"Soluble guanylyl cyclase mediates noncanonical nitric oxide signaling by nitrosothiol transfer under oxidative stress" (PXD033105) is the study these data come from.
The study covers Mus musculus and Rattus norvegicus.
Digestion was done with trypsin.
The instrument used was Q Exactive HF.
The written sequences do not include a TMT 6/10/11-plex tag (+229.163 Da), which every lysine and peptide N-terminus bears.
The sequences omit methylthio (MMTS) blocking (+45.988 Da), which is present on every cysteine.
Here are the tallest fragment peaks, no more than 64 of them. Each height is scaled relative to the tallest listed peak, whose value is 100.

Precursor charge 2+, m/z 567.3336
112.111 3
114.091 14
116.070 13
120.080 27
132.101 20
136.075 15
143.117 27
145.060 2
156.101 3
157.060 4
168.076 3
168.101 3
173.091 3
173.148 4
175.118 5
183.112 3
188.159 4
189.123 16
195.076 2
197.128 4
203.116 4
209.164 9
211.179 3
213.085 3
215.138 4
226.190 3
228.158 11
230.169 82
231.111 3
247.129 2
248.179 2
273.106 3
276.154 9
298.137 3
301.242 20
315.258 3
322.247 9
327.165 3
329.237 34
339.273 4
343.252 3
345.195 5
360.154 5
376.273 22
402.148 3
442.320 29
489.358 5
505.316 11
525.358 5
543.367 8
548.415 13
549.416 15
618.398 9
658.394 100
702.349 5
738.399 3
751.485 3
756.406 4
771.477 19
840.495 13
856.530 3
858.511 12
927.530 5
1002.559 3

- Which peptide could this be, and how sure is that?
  {"VITDLSSGI": "99%"}

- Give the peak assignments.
  b4 (658.394) | intact tag (230.169) | b1 (329.237) | b2 (442.320) | a1 (301.242) | y1 (132.101) | b5 (771.477) | y2 (189.123) | y1-H2O (114.091) | b6-H2O (840.495) | b6 (858.511) | y3 (276.154) | b3 (543.367) | b3-H2O (525.358) | b7-H2O (927.530) | internal IT-H2O (197.128) | internal IT (215.138) | b8 (1002.559) | internal SG (145.060)

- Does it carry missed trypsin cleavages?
  None.